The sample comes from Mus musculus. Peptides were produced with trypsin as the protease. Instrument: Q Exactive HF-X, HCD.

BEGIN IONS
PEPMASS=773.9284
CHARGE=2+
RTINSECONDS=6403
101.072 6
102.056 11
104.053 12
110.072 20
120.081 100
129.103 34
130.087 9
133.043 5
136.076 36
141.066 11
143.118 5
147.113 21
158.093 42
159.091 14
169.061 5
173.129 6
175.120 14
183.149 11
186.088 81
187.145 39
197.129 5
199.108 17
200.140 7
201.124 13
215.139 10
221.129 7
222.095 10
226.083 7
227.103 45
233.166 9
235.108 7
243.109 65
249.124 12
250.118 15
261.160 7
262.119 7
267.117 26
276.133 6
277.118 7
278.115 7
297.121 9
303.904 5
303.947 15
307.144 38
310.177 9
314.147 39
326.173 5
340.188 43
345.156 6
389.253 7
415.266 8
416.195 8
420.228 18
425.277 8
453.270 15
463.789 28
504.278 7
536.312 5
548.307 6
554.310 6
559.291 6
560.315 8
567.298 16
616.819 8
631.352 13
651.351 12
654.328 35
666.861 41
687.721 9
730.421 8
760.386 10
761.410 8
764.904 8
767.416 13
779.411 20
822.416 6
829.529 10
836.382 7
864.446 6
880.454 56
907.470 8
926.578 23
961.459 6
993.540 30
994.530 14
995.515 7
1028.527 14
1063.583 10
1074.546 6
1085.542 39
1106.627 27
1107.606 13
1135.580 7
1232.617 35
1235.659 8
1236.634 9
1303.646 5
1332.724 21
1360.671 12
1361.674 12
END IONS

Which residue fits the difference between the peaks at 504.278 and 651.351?
The peaks are 147.073 apart, matching phenylalanine (F) with residue mass 147.068.

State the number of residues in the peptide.
13 amino acid residues.

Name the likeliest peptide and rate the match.
TLPELITQFDLTR (prob. 99%)

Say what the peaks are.
ion	m/z
immonium Q	101.072
immonium E	102.056
immonium F	120.081
y(1)-NH3	158.093
y(1)	175.120
a(2)	187.145
b(2)-H2O	197.129
b(2)	215.139
int. LPE	340.188
y(3)	389.253
int. LPEL	453.270
y(4)	504.278
b(5)-H2O	536.312
y(5)	651.351
y(11)++	666.861
y(6)	779.411
y(7)	880.454
y(8)	993.540
y(9)	1106.627
y(10)	1235.659
y(11)	1332.724
Probable second peptide in the scan: NAGAFGFNISFLC[+57.0215]K (2+, m/z 773.38): y(1) 147.113, b(2) 186.088, b(3) 243.109, y(2) 307.144, b(4) 314.147, y(3) 420.228, y(4) 567.298, y(5) 654.328, y(6) 767.416, y(8) 1028.527, y(9) 1085.542, y(10) 1232.617, y(11) 1303.646, y(12) 1360.671